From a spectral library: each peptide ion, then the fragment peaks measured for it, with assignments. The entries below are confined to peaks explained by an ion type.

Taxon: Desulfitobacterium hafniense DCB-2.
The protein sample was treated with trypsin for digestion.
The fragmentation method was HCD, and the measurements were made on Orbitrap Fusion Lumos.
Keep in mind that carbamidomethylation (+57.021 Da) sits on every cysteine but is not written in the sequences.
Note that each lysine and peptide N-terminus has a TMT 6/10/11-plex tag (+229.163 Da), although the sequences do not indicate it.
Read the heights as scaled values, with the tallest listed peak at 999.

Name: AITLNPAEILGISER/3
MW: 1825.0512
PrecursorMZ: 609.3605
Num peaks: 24
141.102 114 int PA-CO
169.097 126 int PA
175.119 157 y(1)
217.083 69 int SE
228.135 62 int LN
230.171 662 tag ion
298.140 221 int PAE
301.208 79 b(1)
374.168 51 y(3)-NH3
391.195 58 y(3)
414.292 161 b(2)
494.283 334 y(9)^2
515.341 352 b(3)
561.300 586 y(5)
628.424 328 b(4)
674.385 275 y(6)
714.471 94 a(5)
742.467 999 b(5)
787.468 177 y(7)
898.496 61 y(8)-H2O
916.509 283 y(8)
987.543 117 y(9)
1039.601 129 b(8)
1084.600 101 y(10)
Confidence: 0.99